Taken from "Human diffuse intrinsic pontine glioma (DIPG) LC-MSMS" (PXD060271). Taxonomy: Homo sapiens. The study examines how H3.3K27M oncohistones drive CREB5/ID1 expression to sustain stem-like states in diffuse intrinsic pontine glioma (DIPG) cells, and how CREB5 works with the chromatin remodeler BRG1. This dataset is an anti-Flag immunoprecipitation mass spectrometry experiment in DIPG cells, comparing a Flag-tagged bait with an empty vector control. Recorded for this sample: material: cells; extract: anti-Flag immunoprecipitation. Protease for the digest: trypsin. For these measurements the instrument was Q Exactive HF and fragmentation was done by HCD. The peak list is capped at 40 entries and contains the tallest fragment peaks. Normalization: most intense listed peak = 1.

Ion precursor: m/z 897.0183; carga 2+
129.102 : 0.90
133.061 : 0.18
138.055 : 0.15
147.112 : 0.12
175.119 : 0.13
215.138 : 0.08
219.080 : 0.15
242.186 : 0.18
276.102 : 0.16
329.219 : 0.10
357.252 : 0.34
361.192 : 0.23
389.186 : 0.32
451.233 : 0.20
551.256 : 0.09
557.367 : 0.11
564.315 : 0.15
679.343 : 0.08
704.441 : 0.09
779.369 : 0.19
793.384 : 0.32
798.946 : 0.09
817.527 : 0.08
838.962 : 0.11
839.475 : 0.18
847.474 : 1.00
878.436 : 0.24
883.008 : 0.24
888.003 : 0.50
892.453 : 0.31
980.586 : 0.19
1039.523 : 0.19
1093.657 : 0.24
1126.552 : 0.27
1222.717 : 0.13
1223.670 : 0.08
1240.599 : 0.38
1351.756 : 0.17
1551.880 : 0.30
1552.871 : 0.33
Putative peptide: IKSLEEIYLFSLPIK 0.90
Mods: none
Elemental formula: C87H141N17O23
Calculated mass: 1792.0386 Da
Backbone bonds with an ion: 11 of 14
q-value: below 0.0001
Precursor neutral mass: 1792.022 Da
Order not fixed by the main ion series: I1-K2, S11-L12, P13-I14
Fragment annotation: y1-H2O at 129.102, y1 at 147.112, b2 at 242.186, b3 at 329.219, y3 at 357.252, y5 at 557.367, y6 at 704.441, y7 at 817.527, y8 at 980.586, y9 at 1093.657, y10 at 1222.717, y11 at 1351.756, y13 at 1551.880, y13 iso1 at 1552.871